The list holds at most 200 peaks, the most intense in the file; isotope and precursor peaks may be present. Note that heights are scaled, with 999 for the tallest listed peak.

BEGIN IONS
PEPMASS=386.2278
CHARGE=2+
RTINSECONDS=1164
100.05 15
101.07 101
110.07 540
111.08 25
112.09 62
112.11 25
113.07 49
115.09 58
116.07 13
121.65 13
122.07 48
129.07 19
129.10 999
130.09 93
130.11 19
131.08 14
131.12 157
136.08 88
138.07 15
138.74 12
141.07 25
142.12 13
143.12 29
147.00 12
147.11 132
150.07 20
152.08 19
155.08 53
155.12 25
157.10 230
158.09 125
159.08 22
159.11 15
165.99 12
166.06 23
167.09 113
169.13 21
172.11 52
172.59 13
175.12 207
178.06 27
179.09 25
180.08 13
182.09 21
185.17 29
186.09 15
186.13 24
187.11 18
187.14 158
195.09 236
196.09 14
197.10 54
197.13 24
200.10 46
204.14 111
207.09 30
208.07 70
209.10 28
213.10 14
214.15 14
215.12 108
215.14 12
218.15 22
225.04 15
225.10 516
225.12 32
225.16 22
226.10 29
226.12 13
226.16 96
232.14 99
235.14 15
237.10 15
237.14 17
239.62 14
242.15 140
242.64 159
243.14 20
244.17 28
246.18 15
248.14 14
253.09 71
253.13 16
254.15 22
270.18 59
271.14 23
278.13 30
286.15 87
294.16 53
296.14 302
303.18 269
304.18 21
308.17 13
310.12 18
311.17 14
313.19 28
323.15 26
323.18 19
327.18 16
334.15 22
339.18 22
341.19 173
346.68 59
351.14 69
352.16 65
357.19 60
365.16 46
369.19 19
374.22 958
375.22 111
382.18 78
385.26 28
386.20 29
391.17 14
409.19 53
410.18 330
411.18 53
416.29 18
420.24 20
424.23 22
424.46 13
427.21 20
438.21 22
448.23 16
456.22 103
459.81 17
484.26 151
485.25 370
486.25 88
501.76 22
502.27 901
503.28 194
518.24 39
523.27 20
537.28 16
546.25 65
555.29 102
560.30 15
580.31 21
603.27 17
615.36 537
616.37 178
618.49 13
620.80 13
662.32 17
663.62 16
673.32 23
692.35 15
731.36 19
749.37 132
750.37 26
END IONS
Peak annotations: [(101.07, "imm. Q"), (112.09, "imm. R-NH3"), (129.07, "internal AG"), (129.10, "a2"), (130.11, "a2 isotope"), (157.10, "b2"), (158.09, "y1-NH3"), (172.11, "internal QA-CO"), (175.12, "y1"), (200.10, "internal QA"), (214.15, "internal IQ-CO"), (215.12, "y2-NH3"), (232.14, "y2"), (242.15, "internal IQ"), (270.18, "b3"), (271.14, "internal QAA"), (286.15, "y3-NH3"), (303.18, "y3"), (304.18, "y3 isotope"), (313.19, "internal IQA"), (357.19, "y4-NH3"), (374.22, "y4"), (485.25, "y5-NH3"), (486.25, "y5-NH3 isotope"), (502.27, "y5"), (503.28, "y5 isotope"), (580.31, "b7-NH3"), (615.36, "y6"), (616.37, "y6 isotope")]
Putative peptide: GVIQAAGR (prob. 99%)
Modifications: none
Matched intensity: 48%
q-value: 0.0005
Order not shown by the fragments: G1-V2
Likely co-fragmented peptide: SHANIGTIGHVDHGK (4+, m/z 386.45): y1 147.11, y2 204.14, b2 225.10, b3 296.14, y3 341.19, b4 410.18, y4 456.22, b5 523.27, y5 555.29, y6 692.35, y7 749.37

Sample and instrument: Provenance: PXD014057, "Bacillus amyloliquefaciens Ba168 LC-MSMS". Origin (species): Bacillus amyloliquefaciens. Recorded for this sample: strain: Ba168 (CGMCC 6462); material: culture supernatant proteins; medium: inorganic nitrogen medium (glucose, ammonium sulfate); time: 72 h; extract: ammonium sulfate precipitate, tryptic digest. The protein sample was treated with trypsin for digestion. Spectrometer: Q Exactive.